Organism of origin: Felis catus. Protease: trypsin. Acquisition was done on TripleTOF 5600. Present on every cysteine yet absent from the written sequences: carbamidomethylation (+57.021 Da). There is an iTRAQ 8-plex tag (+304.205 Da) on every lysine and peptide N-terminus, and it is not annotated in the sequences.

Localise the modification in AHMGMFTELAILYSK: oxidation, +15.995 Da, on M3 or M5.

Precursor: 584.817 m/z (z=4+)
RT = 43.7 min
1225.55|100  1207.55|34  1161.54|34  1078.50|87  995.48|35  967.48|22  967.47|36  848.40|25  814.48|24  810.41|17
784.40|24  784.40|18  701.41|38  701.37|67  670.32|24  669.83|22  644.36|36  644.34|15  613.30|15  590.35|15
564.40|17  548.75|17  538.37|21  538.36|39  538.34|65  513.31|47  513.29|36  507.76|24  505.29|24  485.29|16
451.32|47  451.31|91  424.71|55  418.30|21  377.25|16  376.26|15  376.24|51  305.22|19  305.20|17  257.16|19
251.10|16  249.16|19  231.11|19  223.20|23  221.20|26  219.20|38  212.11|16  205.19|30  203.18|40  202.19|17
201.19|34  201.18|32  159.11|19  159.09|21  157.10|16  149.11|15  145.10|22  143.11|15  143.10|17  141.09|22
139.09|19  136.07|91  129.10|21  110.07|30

Looking at b3 at 644.34 and b4 at 701.37, the match is with M5, not with M3. M5 is the modified position, so the peptide reads AHMGM[+15.9949]FTELAILYSK.

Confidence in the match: strong
Alternatives: AHM[+15.9949]GMFTELAILYSK, very weak
Peak identities under the best match: 451.32 [y1], 538.36 [y2], 701.41 [y3], 814.48 [y4], 513.31 [b2], 257.16 [b2++], 644.34 [b3], 701.37 [b4], 848.40 [b5], 424.71 [b5++], 995.48 [b6], 548.75 [b7++], 1225.55 [b8], 669.83 [b9++], 784.40 [b5-CH4SO], 1078.50 [b7-H2O], 1207.55 [b8-H2O], 967.48 [a6], 110.07 [imm. H], 136.07 [imm. Y]